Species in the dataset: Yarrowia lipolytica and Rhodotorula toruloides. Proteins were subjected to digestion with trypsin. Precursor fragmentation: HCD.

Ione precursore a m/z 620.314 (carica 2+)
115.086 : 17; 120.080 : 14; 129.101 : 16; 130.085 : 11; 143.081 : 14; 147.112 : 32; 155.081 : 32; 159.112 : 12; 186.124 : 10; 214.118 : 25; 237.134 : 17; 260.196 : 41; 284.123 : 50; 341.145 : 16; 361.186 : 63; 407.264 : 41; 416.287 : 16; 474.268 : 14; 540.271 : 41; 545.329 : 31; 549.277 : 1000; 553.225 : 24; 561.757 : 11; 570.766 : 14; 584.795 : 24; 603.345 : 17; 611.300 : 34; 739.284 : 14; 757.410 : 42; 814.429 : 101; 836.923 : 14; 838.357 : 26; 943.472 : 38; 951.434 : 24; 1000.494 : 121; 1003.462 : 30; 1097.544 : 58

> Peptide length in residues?
A total of 13 residues.

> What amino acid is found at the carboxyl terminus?
K, that is, lysine.

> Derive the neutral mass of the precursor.
It comes to 1238.613 Da, via (m/z − 1.00728) × 2.

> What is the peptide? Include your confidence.
AAPGEGPDEGVLK [99%]

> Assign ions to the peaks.
115.086 [a2], 129.101 [y1-H2O], 130.085 [y1-NH3], 143.081 [b2], 147.112 [y1], 155.081 [internal PG], 260.196 [y2], 284.123 [internal PGE], 341.145 [internal PGEG], 416.287 [y4], 540.271 [y11-H2O^2+], 545.329 [y5], 549.277 [y11^2+], 553.225 [internal PGEGPD], 584.795 [y12^2+], 611.300 [internal PDEGVL], 757.410 [y7], 814.429 [y8], 943.472 [y9], 1000.494 [y10], 1097.544 [y11]

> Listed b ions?
b2.

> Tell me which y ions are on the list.
y1, y2, y4, y5, y7, y8, y9, y10, y11 and y12.